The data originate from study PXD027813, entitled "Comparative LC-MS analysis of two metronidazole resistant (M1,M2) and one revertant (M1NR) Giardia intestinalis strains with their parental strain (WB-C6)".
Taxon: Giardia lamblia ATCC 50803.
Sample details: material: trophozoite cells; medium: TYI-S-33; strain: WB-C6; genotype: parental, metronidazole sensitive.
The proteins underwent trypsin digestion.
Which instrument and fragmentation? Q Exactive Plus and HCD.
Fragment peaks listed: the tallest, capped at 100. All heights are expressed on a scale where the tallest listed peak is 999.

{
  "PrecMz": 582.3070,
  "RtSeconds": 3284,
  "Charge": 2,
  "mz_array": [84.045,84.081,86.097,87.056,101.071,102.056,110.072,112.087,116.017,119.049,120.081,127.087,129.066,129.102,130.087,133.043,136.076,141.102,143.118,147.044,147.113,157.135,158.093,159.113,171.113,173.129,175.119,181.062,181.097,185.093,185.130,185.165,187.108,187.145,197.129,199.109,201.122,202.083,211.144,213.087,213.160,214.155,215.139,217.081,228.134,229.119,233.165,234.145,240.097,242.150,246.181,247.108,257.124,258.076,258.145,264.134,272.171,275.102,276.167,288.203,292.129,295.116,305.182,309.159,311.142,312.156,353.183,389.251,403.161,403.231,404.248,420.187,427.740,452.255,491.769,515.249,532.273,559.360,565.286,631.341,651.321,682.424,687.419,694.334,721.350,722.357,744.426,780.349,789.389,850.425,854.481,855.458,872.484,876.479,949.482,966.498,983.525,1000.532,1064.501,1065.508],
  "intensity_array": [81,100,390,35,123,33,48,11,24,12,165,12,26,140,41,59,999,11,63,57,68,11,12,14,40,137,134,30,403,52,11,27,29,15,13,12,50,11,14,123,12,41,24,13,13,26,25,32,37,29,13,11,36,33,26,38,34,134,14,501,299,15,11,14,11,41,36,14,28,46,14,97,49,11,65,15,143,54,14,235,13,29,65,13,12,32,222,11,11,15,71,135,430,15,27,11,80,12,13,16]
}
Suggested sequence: YQQLVEDLR 0.99
Modified residues: none
Monoisotopic mass: 1162.5982 Da
Mass error: +1.0 ppm
Intensity explained: 64%
Bond coverage: 7 of 8
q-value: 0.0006
Protein match: Axoneme-associated protein GASP-180 (GL50803_0016745, A8BBT5)
Residues: 1015-1023
Neutral mass: 1162.599 Da
Specificity: one end was not made by the enzyme
Annotated peaks:
| m/z | ion |
|---|---|
| 84.045 | imm E-H2O |
| 86.097 | imm L/I |
| 101.071 | imm Q |
| 102.056 | imm E |
| 112.087 | imm R-NH3 |
| 136.076 | imm Y |
| 158.093 | y_1-NH3 |
| 175.119 | y_1 |
| 185.165 | int LV-CO |
| 201.122 | int VE-CO |
| 213.160 | int LV |
| 214.155 | int QL-CO |
| 229.119 | int VE |
| 242.150 | int QL |
| 257.124 | int QQ |
| 264.134 | a_2 |
| 275.102 | b_2-NH3 |
| 288.203 | y_2 |
| 292.129 | b_2 |
| 403.161 | b_3-NH3 |
| 403.231 | y_3 |
| 420.187 | b_3 |
| 427.740 | y_7-H2O++ |
| 491.769 | y_8-H2O++ |
| 515.249 | y_4-NH3 |
| 532.273 | y_4 |
| 631.341 | y_5 |
| 744.426 | y_6 |
| 854.481 | y_7-H2O |
| 855.458 | y_7-NH3 |
| 872.484 | y_7 |
| 983.525 | y_8-NH3 |